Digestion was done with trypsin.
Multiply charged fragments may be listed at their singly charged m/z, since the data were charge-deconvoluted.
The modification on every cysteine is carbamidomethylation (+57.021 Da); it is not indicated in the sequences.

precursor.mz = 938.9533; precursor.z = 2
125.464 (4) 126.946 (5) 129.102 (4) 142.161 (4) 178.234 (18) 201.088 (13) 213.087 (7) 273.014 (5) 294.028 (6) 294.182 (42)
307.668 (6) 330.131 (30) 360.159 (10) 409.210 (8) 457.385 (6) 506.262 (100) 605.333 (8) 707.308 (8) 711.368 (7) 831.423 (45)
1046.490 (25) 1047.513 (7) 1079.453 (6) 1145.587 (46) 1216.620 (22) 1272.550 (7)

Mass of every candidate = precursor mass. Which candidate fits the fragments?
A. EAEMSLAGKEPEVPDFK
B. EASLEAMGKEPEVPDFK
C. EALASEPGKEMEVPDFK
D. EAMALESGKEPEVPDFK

Pick A, EAEMSLAGKEPEVPDFK. Matched b and y ions per candidate: 10 for A, 8 for B, 5 for C and 8 for D.

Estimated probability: 99%
Ion assignments:
y1-H2O	129.102
b2	201.088
int. PD	213.087
y2	294.182
b3	330.131
int. PDF	360.159
y3	409.210
y4	506.262
y5	605.333
y7	831.423
b10	1046.490
y10	1145.587
y11	1216.620